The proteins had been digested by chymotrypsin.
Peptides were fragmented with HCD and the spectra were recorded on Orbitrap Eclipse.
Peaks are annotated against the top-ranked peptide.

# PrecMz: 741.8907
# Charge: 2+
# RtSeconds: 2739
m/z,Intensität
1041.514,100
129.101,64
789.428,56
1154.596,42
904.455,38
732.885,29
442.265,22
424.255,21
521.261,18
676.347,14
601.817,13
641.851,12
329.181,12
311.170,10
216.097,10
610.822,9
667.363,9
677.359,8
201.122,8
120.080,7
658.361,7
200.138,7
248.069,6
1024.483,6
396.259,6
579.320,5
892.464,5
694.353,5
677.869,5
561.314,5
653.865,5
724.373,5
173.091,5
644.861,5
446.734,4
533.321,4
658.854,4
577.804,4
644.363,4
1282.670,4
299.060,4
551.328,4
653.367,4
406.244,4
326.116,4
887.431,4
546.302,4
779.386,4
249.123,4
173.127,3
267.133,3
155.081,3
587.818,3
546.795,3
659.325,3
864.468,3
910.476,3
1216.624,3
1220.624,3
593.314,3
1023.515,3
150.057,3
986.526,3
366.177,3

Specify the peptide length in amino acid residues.
The peptide is 12 residues long.

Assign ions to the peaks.
150.057  y1
676.347  y5
789.428  y6
904.455  y7
1041.514  y8
521.261  y8²⁺
1154.596  y9
577.804  y9²⁺
641.851  y10²⁺
677.359  y11²⁺
329.181  b3
442.265  b4
579.320  b5
694.353  b6
546.795  b9²⁺
1220.624  b10
610.822  b10²⁺
667.363  b11²⁺
659.325  y5-NH3
887.431  y7-NH3
1023.515  y8-H2O
1024.483  y8-NH3
311.170  b3-H2O
424.255  b4-H2O
561.314  b5-H2O
601.817  b10-H2O²⁺
658.361  b11-H2O²⁺
658.854  b11-NH3²⁺
173.091  a2
551.328  a5
732.885  prec-H2O²⁺
200.138  int(AK)
366.177  int(IHD)

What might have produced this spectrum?
EAKIHDLREQLM
Probability: 99%

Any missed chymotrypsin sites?
2; cleavage was missed after L7 and L11.